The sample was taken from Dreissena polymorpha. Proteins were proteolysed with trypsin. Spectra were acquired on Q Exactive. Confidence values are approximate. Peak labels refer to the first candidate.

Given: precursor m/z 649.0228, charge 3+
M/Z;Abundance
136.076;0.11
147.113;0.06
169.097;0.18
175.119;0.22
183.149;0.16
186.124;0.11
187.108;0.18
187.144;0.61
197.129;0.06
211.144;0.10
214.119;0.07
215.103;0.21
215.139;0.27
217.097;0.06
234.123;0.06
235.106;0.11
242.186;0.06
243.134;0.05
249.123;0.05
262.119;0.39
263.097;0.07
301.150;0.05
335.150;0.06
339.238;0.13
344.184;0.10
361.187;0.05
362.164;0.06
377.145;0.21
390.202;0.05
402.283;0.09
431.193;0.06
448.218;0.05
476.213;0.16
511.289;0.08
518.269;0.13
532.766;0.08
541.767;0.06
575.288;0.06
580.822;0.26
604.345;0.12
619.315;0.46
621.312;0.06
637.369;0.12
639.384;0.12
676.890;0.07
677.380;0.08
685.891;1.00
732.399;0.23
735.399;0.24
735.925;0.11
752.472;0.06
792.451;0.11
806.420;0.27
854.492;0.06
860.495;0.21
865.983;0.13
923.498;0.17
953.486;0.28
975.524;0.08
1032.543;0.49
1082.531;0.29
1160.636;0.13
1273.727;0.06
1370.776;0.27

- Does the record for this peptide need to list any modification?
  No.

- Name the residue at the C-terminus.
  The residue is arginine (R).

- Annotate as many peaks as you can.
  175.119 -> y(1); 183.149 -> internal-PL-CO; 186.124 -> internal-KG; 187.108 -> a(2); 187.144 -> internal-IT-CO; 197.129 -> internal-VP; 211.144 -> internal-PL; 214.119 -> internal-NV; 215.103 -> b(2); 215.139 -> internal-IT; 234.123 -> internal-FN-CO; 242.186 -> internal-LK; 262.119 -> internal-FN; 301.150 -> internal-KGD; 339.238 -> internal-PLK; 361.187 -> internal-FNV; 377.145 -> internal-DFN; 448.218 -> a(4); 476.213 -> b(4); 511.289 -> internal-PLKGD; 518.269 -> y(4); 575.288 -> b(5); 580.822 -> y(10)++; 619.315 -> y(5); 637.369 -> y(11)++; 639.384 -> internal-PLKGDK; 676.890 -> y(12)-H2O++; 677.380 -> y(12)-NH3++; 685.891 -> y(12)++; 732.399 -> y(6); 792.451 -> y(14)++; 860.495 -> y(7); 865.983 -> y(15)++; 923.498 -> y(16)++; 975.524 -> y(8); 1032.543 -> y(9); 1160.636 -> y(10); 1273.727 -> y(11); 1370.776 -> y(12)

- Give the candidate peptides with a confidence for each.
  VDFNVPLKGDKITNTQR, secure

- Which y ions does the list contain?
  y1, y4, y5, y6, y7, y8, y9, y10, y11, y12, y14, y15 and y16.

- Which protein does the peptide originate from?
  Phosphoglycerate kinase (DPMN_103136, A0A9D4H9A4), residues 22 to 38.

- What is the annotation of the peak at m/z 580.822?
  The ion y(10)++ accounts for m/z 580.822: the last 10 residues (KGDKITNTQR), charge 2+.

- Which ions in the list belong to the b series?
  b2, b4 and b5.